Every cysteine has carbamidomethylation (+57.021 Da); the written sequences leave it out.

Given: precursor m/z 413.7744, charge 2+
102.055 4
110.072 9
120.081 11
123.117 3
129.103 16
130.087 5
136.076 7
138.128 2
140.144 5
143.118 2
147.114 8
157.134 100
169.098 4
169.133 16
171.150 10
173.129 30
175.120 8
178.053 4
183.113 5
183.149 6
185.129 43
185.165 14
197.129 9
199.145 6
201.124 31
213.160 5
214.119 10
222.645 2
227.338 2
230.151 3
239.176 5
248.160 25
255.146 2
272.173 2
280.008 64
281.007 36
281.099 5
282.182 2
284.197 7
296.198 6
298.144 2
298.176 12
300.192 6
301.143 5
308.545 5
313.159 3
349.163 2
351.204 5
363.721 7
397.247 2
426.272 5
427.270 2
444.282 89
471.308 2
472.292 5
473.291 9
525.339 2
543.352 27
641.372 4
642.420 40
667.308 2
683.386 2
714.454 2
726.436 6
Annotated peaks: y1 at 147.11 | y2 at 248.16 | y4 at 444.28 | y4++ at 222.65 | y5 at 543.35 | y6 at 642.42 | b2 at 185.13 | b3 at 284.20 | y1-H2O at 129.10 | y1-NH3 at 130.09 | y2-H2O at 230.15 | y4-H2O at 426.27 | y5-H2O at 525.34 | a2 at 157.13 | internal-VP-CO at 169.13 | internal-VV-CO at 171.15 | internal-VT-CO at 173.13 | internal-VT-H2O at 183.11 | internal-LV-CO at 185.17 | internal-VP at 197.13 | internal-VV at 199.15 | internal-VT at 201.12 | internal-LV at 213.16 | internal-VVP at 296.20 | internal-PVT at 298.18 | internal-VPVT at 397.25
Hits:
  ALVVPVTK (confidence 0.99)
Calculated mass: 825.5324 Da
Bonds covered: 5 of 7
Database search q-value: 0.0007
Protein: Putative nepenthesin (RchiOBHm_Chr6g0291301, A0A2P6PW24)
Neutral mass: 825.534 Da

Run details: Sample organism: Rosa x damascena. Proteomic profiling of exosomes derived from Rosa damascena stem cells. Exosome proteins were separated by SDS-PAGE and the gel was cut into molecular-weight fractions that were digested and analysed by LC-MS/MS. Sample details: material: stem cell-derived exosome; extract: SDS-PAGE in-gel tryptic digest. Enzymatic digestion was performed using trypsin. The data come from Q Exactive.